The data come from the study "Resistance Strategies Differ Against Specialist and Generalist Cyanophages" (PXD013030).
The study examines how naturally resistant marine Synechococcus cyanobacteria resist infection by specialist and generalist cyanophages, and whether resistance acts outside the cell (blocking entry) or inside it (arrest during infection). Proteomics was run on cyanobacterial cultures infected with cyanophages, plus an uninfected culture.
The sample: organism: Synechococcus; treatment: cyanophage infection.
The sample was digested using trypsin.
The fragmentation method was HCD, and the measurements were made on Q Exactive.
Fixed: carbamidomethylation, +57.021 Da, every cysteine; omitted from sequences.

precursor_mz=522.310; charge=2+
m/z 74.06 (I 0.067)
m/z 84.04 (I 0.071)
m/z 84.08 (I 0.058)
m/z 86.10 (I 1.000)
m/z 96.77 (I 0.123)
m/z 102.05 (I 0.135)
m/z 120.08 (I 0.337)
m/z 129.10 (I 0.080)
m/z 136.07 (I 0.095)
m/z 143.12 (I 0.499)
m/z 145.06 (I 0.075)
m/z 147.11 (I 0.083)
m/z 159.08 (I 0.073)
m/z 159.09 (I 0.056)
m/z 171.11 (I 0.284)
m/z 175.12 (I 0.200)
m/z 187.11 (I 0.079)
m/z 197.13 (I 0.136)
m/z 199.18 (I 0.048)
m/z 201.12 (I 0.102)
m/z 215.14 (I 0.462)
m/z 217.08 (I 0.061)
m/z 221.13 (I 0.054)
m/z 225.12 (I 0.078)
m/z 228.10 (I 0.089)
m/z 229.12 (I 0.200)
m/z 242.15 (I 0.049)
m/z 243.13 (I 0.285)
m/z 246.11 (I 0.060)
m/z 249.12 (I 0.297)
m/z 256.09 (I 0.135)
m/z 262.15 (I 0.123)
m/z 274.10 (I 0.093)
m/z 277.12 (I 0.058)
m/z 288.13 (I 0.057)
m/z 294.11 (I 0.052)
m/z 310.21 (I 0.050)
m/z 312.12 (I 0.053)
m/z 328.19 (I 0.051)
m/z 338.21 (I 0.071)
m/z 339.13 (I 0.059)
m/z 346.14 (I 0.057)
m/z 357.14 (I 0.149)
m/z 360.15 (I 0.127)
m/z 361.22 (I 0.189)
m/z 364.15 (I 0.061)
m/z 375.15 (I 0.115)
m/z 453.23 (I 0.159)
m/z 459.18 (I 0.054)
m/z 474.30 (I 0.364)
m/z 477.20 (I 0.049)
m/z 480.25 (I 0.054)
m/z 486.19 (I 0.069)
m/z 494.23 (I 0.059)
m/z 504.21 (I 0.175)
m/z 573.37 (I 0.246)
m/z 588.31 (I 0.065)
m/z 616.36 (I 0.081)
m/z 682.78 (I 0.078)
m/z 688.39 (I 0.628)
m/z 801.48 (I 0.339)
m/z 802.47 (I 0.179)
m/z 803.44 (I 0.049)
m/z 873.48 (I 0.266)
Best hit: ELIDVLVSR
Estimated probability: 99%
Other candidates: -
Modified residues: none
Calculated monoisotopic mass: 1042.6023 Da
Share of listed intensity explained: 50%
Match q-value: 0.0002
Measured neutral mass: 1042.605 Da
Fragment matches: imm E-H2O (84.04), imm L/I (86.10), a1 (102.05), y1 (175.12), VS internal (187.11), ID-CO internal (201.12), a2 (215.14), b2-H2O (225.12), ID internal (229.12), b2 (243.13), y2 (262.15), IDV internal (328.19), b3-H2O (338.21), y3 (361.22), b4-H2O (453.23), y4 (474.30), y5 (573.37), y6 (688.39), y7 (801.48)